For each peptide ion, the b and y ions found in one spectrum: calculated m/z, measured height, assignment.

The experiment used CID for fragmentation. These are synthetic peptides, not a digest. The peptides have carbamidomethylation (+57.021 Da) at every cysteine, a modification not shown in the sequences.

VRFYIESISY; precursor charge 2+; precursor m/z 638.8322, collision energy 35
(182.081 5) (y1)
(256.177 2) (b2)
(269.113 57) (y2)
(340.200 1) (b5(2+))
(382.197 4) (y3)
(403.245 1) (b3)
(448.237 3) (b7(2+))
(469.229 8) (y4)
(504.779 11) (b8(2+))
(548.295 79) (b9(2+))
(566.309 7) (b4)
(589.298 1) (y9(2+))
(598.272 14) (y5)
(679.393 21) (b5)
(711.356 4) (y6)
(808.435 22) (b6)
(874.419 1) (y7)
(895.467 14) (b7)
(1008.551 100) (b8)
(1021.488 2) (y8)
(1095.583 26) (b9)

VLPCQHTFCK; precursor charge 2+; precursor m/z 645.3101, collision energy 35
(213.160 1) (b2)
(307.143 1) (y2)
(310.213 1) (b3)
(346.663 1) (y5(2+))
(368.184 1) (b6(2+))
(454.212 1) (y3)
(470.243 1) (b4)
(490.707 1) (y7(2+))
(492.242 1) (b8(2+))
(539.234 100) (y8(2+))
(555.260 2) (y4)
(572.257 1) (b9(2+))
(595.776 3) (y9(2+))
(598.302 1) (b5)
(692.318 1) (y5)
(735.361 1) (b6)
(820.377 1) (y6)
(836.408 1) (b7)
(980.408 1) (y7)
(983.477 1) (b8)
(1077.460 10) (y8)
(1143.507 1) (b9)
(1190.545 1) (y9)

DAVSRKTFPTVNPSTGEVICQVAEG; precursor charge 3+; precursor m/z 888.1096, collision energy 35
(265.140 2) (b5(2+))
(276.119 5) (y3)
(286.140 3) (b3)
(329.188 1) (b6(2+))
(373.172 3) (b4)
(375.187 2) (y4)
(379.711 1) (b7(2+))
(453.246 11) (b8(2+))
(501.772 9) (b9(2+))
(503.246 11) (y5)
(529.273 7) (b5)
(552.296 4) (b10(2+))
(601.830 72) (b11(2+))
(657.368 3) (b6)
(658.852 56) (b12(2+))
(663.277 24) (y6)
(707.378 7) (b13(2+))
(750.894 14) (b14(2+))
(758.416 16) (b7)
(776.361 13) (y7)
(801.418 32) (b15(2+))
(875.429 7) (y8)
(894.450 5) (b17(2+))
(905.484 4) (b8)
(943.984 37) (b18(2+))
(1000.526 100) (b19(2+))
(1002.537 10) (b9)
(1004.472 7) (y9)
(1061.493 7) (y10)
(1067.528 3) (y20(2+))
(1080.541 33) (b20(2+))
(1103.584 10) (b10)
(1145.578 55) (y21(2+))
(1162.541 5) (y11)
(1202.653 4) (b11)
(1238.629 3) (y23(2+))
(1249.573 4) (y12)
(1316.696 3) (b12)
(1346.626 22) (y13)
(1460.669 15) (y14)
(1559.737 1) (y15)
(1757.837 3) (y17)
(1904.906 1) (y18)

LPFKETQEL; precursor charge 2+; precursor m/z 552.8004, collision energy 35
(211.144 4) (b2)
(261.145 3) (y2)
(308.179 1) (b5(2+))
(358.213 3) (b3)
(374.198 1) (y6(2+))
(389.203 2) (y3)
(422.732 5) (b7(2+))
(447.732 4) (y7(2+))
(486.307 4) (b4)
(487.253 35) (b8(2+))
(490.251 2) (y4)
(496.258 100) (y8(2+))
(615.350 2) (b5)
(619.293 1) (y5)
(716.398 4) (b6)
(747.388 5) (y6)
(844.456 16) (b7)
(894.457 18) (y7)
(973.499 7) (b8)
(991.509 6) (y8)

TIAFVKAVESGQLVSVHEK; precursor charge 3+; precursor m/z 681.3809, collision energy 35
(207.111 1) (y3(2+))
(215.139 5) (b2)
(276.155 2) (y2)
(286.176 3) (b3)
(300.161 1) (y5(2+))
(349.695 2) (y6(2+))
(366.226 1) (b7(2+))
(406.237 5) (y7(2+))
(413.214 6) (y3)
(433.245 3) (b4)
(470.267 2) (y8(2+))
(480.282 1) (b9(2+))
(498.777 3) (y9(2+))
(512.283 5) (y4)
(523.798 2) (b10(2+))
(532.313 3) (b5)
(542.293 7) (y10(2+))
(552.308 7) (b11(2+))
(599.315 28) (y5)
(616.338 14) (b12(2+))
(656.349 3) (y12(2+))
(660.408 5) (b6)
(672.880 10) (b13(2+))
(691.867 2) (y13(2+))
(698.383 28) (y6)
(722.414 1) (b14(2+))
(731.445 3) (b7)
(755.915 9) (y14(2+))
(765.930 4) (b15(2+))
(805.449 12) (y15(2+))
(811.467 15) (y7)
(815.464 1) (b16(2+))
(830.513 7) (b8)
(878.983 22) (y16(2+))
(883.994 8) (b17(2+))
(914.502 100) (y17(2+))
(939.526 3) (y8)
(948.515 7) (b18(2+))
(959.556 6) (b9)
(971.044 1) (y18(2+))
(996.547 2) (y9)
(1046.588 2) (b10)
(1083.579 2) (y10)
(1103.609 3) (b11)
(1212.622 1) (y11)
(1231.668 6) (b12)
(1311.690 1) (y12)
(1344.752 1) (b13)
(1382.727 1) (y13)
(1443.821 1) (b14)
(1510.822 1) (y14)
(1629.921 1) (b16)

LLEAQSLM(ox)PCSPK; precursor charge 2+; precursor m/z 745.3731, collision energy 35
(227.175 3) (b2)
(244.166 4) (y2)
(331.198 6) (y3)
(356.218 5) (b3)
(368.162 1) (y6(2+))
(427.255 6) (b4)
(468.220 1) (y8(2+))
(491.228 1) (y4)
(532.249 2) (y9(2+))
(555.314 9) (b5)
(567.768 2) (y10(2+))
(588.281 100) (y5)
(632.289 10) (y11(2+))
(642.346 7) (b6)
(688.831 1) (y12(2+))
(735.316 27) (y6)
(755.430 3) (b7)
(848.400 17) (y7)
(902.465 39) (b8)
(935.432 37) (y8)
(999.518 1) (b9)
(1063.491 17) (y9)
(1134.528 14) (y10)
(1159.549 6) (b10)
(1246.581 10) (b11)
(1263.571 6) (y11)
(1343.633 1) (b12)
(1376.655 1) (y12)

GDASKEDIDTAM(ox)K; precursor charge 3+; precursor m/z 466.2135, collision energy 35
(147.113 1) (y1)
(173.056 10) (b2)
(183.096 1) (y3(2+))
(230.114 1) (b5(2+))
(233.620 1) (y4(2+))
(244.093 5) (b3)
(291.134 9) (y5(2+))
(294.148 3) (y2)
(331.125 2) (b4)
(347.676 3) (y6(2+))
(352.148 2) (b7(2+))
(365.185 9) (y3)
(405.189 1) (y7(2+))
(459.220 1) (b5)
(466.204 1) (b9(2+))
(466.233 1) (y4)
(469.710 1) (y8(2+))
(516.728 6) (b10(2+))
(533.758 4) (y9(2+))
(552.246 1) (b11(2+))
(577.274 29) (y10(2+))
(581.260 42) (y5)
(588.262 1) (b6)
(612.792 100) (y11(2+))
(625.764 1) (b12(2+))
(670.306 1) (y12(2+))
(694.344 1) (y6)
(703.289 10) (b7)
(809.371 1) (y7)
(816.373 4) (b8)
(931.400 1) (b9)
(938.414 1) (y8)
(1032.448 1) (b10)
(1103.485 1) (b11)

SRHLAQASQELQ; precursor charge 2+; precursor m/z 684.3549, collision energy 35
(244.140 3) (b2)
(260.160 6) (y2)
(347.193 1) (b6(2+))
(381.199 2) (b3)
(389.203 2) (y3)
(426.228 1) (b8(2+))
(490.257 4) (b9(2+))
(494.283 13) (b4)
(517.262 3) (y4)
(554.778 58) (b10(2+))
(562.788 1) (y10(2+))
(565.320 13) (b5)
(604.294 7) (y5)
(611.320 100) (b11(2+))
(675.331 23) (y6)
(693.379 15) (b6)
(764.416 18) (b7)
(803.389 10) (y7)
(851.448 8) (b8)
(874.427 7) (y8)
(979.507 11) (b9)
(987.511 3) (y9)
(1108.549 14) (b10)
(1124.569 5) (y10)
(1221.633 16) (b11)

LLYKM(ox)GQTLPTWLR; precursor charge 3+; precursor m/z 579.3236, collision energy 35
(175.119 1) (y1)
(227.175 7) (b2)
(237.645 1) (y3(2+))
(259.670 1) (b4(2+))
(288.169 1) (y4(2+))
(288.203 1) (y2)
(333.188 1) (b5(2+))
(336.695 23) (y5(2+))
(390.239 2) (b3)
(393.237 4) (y6(2+))
(425.728 3) (b7(2+))
(474.282 3) (y3)
(476.252 14) (b8(2+))
(532.794 37) (b9(2+))
(575.330 1) (y4)
(609.819 1) (y10(2+))
(631.844 2) (b11(2+))
(665.369 1) (b5)
(672.383 100) (y5)
(722.391 1) (b6)
(724.884 1) (b12(2+))
(755.398 63) (y12(2+))
(781.426 1) (b13(2+))
(785.467 3) (y6)
(811.940 4) (y13(2+))
(850.449 2) (b7)
(886.515 3) (y7)
(951.497 4) (b8)
(1014.573 1) (y8)
(1064.581 7) (b9)
(1071.595 1) (y9)
(1161.634 1) (b10)
(1218.630 1) (y10)

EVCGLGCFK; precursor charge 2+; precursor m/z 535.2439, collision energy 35
(229.118 3) (b2)
(294.181 5) (y2)
(312.662 1) (y5(2+))
(389.149 3) (b3)
(421.188 53) (y7(2+))
(446.170 1) (b4)
(454.212 6) (y3)
(470.723 1) (y8(2+))
(511.233 100) (y4)
(559.254 4) (b5)
(616.276 1) (b6)
(624.317 6) (y5)
(681.339 29) (y6)
(776.307 1) (b7)
(841.370 17) (y7)
(923.375 1) (b8)
(940.438 1) (y8)

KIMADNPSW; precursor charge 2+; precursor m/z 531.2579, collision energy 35
(205.097 41) (y1)
(242.186 4) (b2)
(280.149 1) (b5(2+))
(292.129 6) (y2)
(337.171 1) (b6(2+))
(373.227 14) (b3)
(385.697 1) (b7(2+))
(389.182 37) (y3)
(429.213 15) (b8(2+))
(444.264 11) (b4)
(503.225 24) (y4)
(559.291 27) (b5)
(618.252 6) (y5)
(673.334 34) (b6)
(689.289 19) (y6)
(770.387 5) (b7)
(820.329 10) (y7)
(857.419 100) (b8)
(933.413 1) (y8)

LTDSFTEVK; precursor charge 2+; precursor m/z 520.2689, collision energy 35
(147.113 1) (y1)
(215.139 24) (b2)
(246.181 10) (y2)
(312.174 5) (y5(2+))
(330.166 3) (b3)
(375.224 4) (y3)
(413.203 1) (y7(2+))
(417.198 5) (b4)
(463.727 2) (y8(2+))
(476.271 10) (y4)
(564.266 3) (b5)
(623.340 9) (y5)
(665.314 1) (b6)
(710.372 15) (y6)
(794.357 5) (b7)
(825.399 100) (y7)
(893.425 5) (b8)
(926.447 18) (y8)

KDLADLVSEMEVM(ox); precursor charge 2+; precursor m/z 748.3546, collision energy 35
(244.129 4) (b2)
(265.122 38) (y2)
(357.213 5) (b3)
(378.219 1) (b7(2+))
(394.164 11) (y3)
(421.735 1) (b8(2+))
(428.250 11) (b4)
(486.256 1) (b9(2+))
(525.205 52) (y4)
(543.277 31) (b5)
(551.776 2) (b10(2+))
(616.297 23) (b11(2+))
(654.247 17) (y5)
(656.361 51) (b6)
(665.832 21) (b12(2+))
(741.279 22) (y6)
(755.430 100) (b7)
(840.348 45) (y7)
(842.462 28) (b8)
(953.432 22) (y8)
(971.504 45) (b9)
(1068.459 13) (y9)
(1102.545 33) (b10)
(1139.496 5) (y10)
(1231.588 67) (b11)
(1252.580 2) (y11)
(1330.656 90) (b12)
(1367.607 1) (y12)

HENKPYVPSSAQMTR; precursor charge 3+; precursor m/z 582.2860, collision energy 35
(175.119 2) (y1)
(204.107 1) (y3(2+))
(255.127 3) (b4(2+))
(267.109 10) (b2)
(268.136 1) (y4(2+))
(276.167 3) (y2)
(347.171 2) (y6(2+))
(381.152 5) (b3)
(385.185 4) (b6(2+))
(390.687 1) (y7(2+))
(407.207 4) (y3)
(434.719 42) (b7(2+))
(439.213 100) (y8(2+))
(483.246 11) (b8(2+))
(488.748 7) (y9(2+))
(509.247 13) (b4)
(526.762 4) (b9(2+))
(535.266 8) (y4)
(570.278 16) (b10(2+))
(570.279 16) (y10(2+))
(606.299 10) (b5)
(606.303 10) (y5)
(618.806 3) (y11(2+))
(669.826 3) (b12(2+))
(682.853 4) (y12(2+))
(693.335 15) (y6)
(735.346 4) (b13(2+))
(739.875 12) (y13(2+))
(769.363 6) (b6)
(780.367 19) (y7)
(785.870 3) (b14(2+))
(804.396 11) (y14(2+))
(868.431 47) (b7)
(877.420 83) (y8)
(965.484 1) (b8)
(976.488 3) (y9)
(1052.516 1) (b9)
(1139.548 1) (b10)
(1139.551 1) (y10)
(1210.585 1) (b11)
(1236.604 2) (y11)